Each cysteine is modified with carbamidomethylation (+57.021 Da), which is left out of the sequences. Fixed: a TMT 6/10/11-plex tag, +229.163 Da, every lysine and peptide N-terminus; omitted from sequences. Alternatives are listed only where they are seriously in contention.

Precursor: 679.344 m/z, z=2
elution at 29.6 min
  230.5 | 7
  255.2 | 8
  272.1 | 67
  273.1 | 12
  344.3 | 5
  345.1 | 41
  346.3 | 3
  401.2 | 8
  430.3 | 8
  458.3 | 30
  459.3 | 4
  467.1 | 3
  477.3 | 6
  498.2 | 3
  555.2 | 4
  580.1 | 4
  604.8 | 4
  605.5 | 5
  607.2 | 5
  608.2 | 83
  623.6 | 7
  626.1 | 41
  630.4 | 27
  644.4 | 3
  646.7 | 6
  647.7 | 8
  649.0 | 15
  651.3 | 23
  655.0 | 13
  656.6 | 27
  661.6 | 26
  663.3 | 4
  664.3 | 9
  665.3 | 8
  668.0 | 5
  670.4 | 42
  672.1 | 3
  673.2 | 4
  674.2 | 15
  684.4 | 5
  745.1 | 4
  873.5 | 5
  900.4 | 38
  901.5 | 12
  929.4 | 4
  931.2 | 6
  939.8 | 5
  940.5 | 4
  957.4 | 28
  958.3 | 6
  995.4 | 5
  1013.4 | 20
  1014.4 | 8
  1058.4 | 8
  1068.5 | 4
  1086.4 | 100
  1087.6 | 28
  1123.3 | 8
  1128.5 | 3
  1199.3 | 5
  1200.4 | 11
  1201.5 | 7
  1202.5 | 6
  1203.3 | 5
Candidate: DLPESGEEPR (0.99)
Explained intensity: 52% | Species: Mus musculus | Precursor neutral mass: 1356.673 Da | Stretches of unproven order: S5-E7, P9-R10
Interpreted peaks: {"255.2": "y2-NH3", "272.1": "y2", "345.1": "b1", "401.2": "y3", "430.3": "a2", "458.3": "b2", "459.3": "b2 iso1", "555.2": "b3", "670.4": "p-H2O++", "674.2": "y6", "684.4": "b4", "900.4": "y8", "901.5": "y8 iso1", "957.4": "b7", "958.3": "b7 iso1", "995.4": "y9-H2O", "1013.4": "y9", "1014.4": "y9 iso1", "1058.4": "a8", "1068.5": "b8-H2O", "1086.4": "b8", "1087.6": "b8 iso1"}

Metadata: The study covers Homo sapiens and Mus musculus. Recorded for this sample: material: hippocampus; tmt channels: Ubqln2 knockout and wild type littermates mixed; method: TMT10-plex SPS-MS3, Orbitrap Fusion; fraction: 4. Digestion: trypsin. Method used for fragmentation: CID. Fragment masses are of low resolution, good to about 0.5 m/z.